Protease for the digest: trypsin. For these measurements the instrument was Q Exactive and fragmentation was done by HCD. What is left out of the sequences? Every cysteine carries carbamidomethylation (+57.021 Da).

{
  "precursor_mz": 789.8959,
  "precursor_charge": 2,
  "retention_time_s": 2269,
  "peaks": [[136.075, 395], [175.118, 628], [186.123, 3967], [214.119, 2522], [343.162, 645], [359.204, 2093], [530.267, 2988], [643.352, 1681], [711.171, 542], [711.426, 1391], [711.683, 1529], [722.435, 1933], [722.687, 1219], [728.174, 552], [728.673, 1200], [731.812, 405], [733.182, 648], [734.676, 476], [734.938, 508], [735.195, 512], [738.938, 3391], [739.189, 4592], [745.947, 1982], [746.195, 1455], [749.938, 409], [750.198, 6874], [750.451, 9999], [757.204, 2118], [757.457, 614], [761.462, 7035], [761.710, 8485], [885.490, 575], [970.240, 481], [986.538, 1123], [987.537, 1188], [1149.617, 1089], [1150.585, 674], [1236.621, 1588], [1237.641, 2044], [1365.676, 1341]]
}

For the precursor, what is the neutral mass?
1577.777 Da, calculated as (m/z − 1.00728) × 2.

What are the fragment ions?
y1 at 175.118, y3 at 359.204, y5 at 530.267, y6 at 643.352, y7 at 885.490, y8 at 986.538, y10 at 1236.621, y11 at 1365.676, b2 at 214.119, b3 at 343.162, a2 at 186.123, imm. Y at 136.075, y8 13C at 987.537

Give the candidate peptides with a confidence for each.
* NVESYTK[GG]LGNPSR (99%)

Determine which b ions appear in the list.
b2 and b3.

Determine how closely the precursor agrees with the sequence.
Referenced to the computed m/z of 789.8972, the error is -1.6 ppm.

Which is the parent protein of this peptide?
Dolichyl-diphosphooligosaccharide--protein glycosyltransferase subunit 1 (Rpn1, Q91YQ5), residues 182 to 194.